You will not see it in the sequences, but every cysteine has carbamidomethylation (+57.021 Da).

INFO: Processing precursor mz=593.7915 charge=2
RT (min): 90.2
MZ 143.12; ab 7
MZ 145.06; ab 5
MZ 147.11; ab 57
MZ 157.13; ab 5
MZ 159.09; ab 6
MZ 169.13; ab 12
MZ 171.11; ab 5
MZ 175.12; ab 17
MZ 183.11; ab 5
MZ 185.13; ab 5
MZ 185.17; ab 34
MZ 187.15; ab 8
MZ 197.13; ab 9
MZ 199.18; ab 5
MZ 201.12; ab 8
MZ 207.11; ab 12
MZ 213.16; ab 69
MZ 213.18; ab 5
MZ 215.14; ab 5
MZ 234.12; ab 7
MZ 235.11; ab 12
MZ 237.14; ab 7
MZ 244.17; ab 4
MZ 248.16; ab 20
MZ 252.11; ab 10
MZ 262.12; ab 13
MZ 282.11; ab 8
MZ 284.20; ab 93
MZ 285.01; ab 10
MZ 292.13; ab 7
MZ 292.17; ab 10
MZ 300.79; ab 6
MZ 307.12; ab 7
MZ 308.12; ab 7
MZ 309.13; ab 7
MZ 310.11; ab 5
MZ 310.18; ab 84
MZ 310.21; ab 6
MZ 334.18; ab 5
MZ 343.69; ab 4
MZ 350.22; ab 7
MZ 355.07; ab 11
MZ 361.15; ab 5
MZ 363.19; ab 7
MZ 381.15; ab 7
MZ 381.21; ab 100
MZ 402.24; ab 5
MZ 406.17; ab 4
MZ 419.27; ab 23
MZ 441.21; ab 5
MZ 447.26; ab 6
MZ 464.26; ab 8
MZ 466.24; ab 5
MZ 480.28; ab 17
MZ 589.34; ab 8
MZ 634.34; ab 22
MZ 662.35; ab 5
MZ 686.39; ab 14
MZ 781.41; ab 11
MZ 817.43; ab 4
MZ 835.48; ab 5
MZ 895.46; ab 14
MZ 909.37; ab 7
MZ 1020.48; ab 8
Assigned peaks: 147.11 (y1 +K); 248.16 (y2 +T); 363.19 (y3 +D); 634.34 (y6 +GTI); 781.41 (y7 +F); 895.46 (y8 +N); 145.06 (b2 +SG); 292.13 (b3 +F); 406.17 (b4 +N)
Call: SGFNFGTIDTK (very strong, 99%)
Elemental formula: C53H79N13O18 | Error: +1.6 ppm | Bonds covered: 7 of 10 | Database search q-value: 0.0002 | Protein match: Nuclear pore complex protein Nup153 (Nup153, P49791) | Location: 1039-1049 | Measured neutral mass: 1185.568 Da | Residues the ladder does not order: S1-G2, G6-I8

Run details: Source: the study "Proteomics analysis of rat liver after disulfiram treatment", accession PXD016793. Derived from Rattus norvegicus. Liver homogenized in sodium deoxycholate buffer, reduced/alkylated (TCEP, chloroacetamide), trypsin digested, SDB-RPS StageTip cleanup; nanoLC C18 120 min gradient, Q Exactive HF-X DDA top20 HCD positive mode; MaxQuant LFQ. Conditions of this sample: strain: Sprague-Dawley; material: liver; treatment: disulfiram; dose: 100 mg/kg body weight; medium: standard diet; time: 12 weeks. The peptides come from proteins digested with trypsin. Peptide fragmentation: HCD.